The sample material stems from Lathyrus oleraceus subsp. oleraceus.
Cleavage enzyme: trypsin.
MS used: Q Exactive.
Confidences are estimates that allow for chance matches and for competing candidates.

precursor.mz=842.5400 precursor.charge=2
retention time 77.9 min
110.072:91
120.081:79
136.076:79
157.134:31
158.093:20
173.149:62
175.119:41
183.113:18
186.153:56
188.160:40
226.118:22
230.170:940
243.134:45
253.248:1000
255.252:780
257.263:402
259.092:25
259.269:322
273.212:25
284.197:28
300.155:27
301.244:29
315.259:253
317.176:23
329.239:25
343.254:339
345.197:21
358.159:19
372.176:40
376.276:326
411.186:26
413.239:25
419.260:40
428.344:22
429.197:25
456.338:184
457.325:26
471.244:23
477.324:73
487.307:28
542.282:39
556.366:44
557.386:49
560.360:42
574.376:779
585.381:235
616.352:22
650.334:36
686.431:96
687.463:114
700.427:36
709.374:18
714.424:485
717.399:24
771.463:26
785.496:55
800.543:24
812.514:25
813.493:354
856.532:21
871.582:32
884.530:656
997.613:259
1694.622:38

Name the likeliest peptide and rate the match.
- [+229.1629]-ILEEVALIPTK[+229.1629] 0.99

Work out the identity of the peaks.
230.170 = intact tag, 574.376 = y_3, 884.530 = b_6, 714.424 = b_4, 813.493 = b_5, 343.254 = b_1, 376.276 = y_1, 997.613 = b_7, 315.259 = a_1, 585.381 = b_3, 456.338 = b_2, 687.463 = y_4, 686.431 = a_4, 477.324 = y_2, 785.496 = a_5, 557.386 = a_3, 243.134 = int LE, 556.366 = y_3-H2O, 372.176 = int LEE, 871.582 = y_6, 284.197 = int VAL, 300.155 = int EVA, 429.197 = int EEVA, 259.092 = int EE, 413.239 = int EVAL, 800.543 = y_5, 471.244 = int LEEV, 428.344 = a_2, 856.532 = a_6, 358.159 = int EEV